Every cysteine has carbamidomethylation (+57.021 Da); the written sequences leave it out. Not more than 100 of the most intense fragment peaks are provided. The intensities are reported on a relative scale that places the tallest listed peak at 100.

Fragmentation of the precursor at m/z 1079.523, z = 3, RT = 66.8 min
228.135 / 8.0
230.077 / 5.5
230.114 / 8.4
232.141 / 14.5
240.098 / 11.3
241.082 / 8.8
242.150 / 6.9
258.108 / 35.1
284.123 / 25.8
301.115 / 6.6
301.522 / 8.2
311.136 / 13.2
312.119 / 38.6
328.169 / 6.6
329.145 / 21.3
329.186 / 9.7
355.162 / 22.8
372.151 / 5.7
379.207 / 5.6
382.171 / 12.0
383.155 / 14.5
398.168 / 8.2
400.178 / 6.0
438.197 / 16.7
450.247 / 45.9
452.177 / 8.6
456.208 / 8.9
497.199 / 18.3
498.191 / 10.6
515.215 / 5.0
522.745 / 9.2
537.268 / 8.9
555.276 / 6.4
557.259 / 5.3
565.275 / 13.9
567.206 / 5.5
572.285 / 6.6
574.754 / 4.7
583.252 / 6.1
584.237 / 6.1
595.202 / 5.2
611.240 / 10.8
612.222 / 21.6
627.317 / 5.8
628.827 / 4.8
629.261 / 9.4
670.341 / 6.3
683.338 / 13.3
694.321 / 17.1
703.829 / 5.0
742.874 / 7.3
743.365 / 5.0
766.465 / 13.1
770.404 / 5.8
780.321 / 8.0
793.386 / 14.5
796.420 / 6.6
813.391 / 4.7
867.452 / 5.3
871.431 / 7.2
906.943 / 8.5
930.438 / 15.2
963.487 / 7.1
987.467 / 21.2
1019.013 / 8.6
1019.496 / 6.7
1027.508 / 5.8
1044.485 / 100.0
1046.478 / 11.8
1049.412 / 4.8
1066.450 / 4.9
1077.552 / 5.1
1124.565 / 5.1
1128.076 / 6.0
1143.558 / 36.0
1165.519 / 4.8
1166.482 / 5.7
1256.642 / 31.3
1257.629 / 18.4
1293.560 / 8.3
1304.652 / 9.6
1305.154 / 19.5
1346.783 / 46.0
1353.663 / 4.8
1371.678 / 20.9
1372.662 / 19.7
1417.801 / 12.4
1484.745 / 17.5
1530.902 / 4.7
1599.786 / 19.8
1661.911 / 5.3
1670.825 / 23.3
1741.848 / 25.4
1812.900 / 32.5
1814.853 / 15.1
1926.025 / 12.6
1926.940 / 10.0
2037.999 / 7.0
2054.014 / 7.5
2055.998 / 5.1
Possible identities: {"QEAADNPADATVQIAAADLDLVGGHVEDAFGR": "very high"}
Mods: none
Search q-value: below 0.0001
Order not shown by the fragments: Q1-E2, P7-V12, G31-R32
Peak labels: internal VQ at 228.135 | internal DN at 230.077 | a2 at 230.114 | y2 at 232.141 | b2-H2O at 240.098 | b2-NH3 at 241.082 | internal QI at 242.150 | b2 at 258.108 | internal PAD at 284.123 | internal ADN at 301.115 | b3-H2O at 311.136 | b3-NH3 at 312.119 | b3 at 329.145 | internal PADA at 355.162 | internal AADN at 372.151 | y3 at 379.207 | b4-H2O at 382.171 | b4-NH3 at 383.155 | internal ADNP at 398.168 | b4 at 400.178 | y4 at 450.247 | internal PADAT at 456.208 | b5-H2O at 497.199 | b5-NH3 at 498.191 | b5 at 515.215 | y10 2+ at 522.745 | internal PADATV at 555.276 | y5 at 565.275 | y11 2+ at 572.285 | b6-H2O at 611.240 | b6-NH3 at 612.222 | y12 2+ at 628.827 | b6 at 629.261 | y6 at 694.321 | y14 2+ at 742.874 | b8-NH3 at 780.321 | y7 at 793.386 | y17 2+ at 871.431 | y18 2+ at 906.943 | y8 at 930.438 | y19 2+ at 963.487 | y9 at 987.467 | y20-NH3 2+ at 1019.013 | y20 2+ at 1027.508 | y10 at 1044.485 | b11-H2O at 1066.450 | y11 at 1143.558 | b12-H2O at 1165.519 | b12-NH3 at 1166.482 | y12 at 1256.642 | b13-H2O at 1293.560 | y26 2+ at 1304.652 | y26 2+ isotope at 1305.154 | y13-H2O at 1353.663 | y13 at 1371.678 | y14 at 1484.745 | y15 at 1599.786 | y16 at 1670.825 | y17 at 1741.848 | y18 at 1812.900 | y20 at 2054.014

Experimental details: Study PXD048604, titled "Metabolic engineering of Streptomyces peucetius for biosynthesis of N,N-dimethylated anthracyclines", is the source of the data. organism=Streptomyces peucetius subsp. caesius. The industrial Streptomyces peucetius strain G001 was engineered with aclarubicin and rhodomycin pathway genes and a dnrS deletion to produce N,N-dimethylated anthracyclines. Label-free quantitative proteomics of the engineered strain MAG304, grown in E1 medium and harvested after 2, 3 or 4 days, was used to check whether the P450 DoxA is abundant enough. Digest: trypsin. The mass spectrometer used was Q Exactive HF, with HCD as the fragmentation method.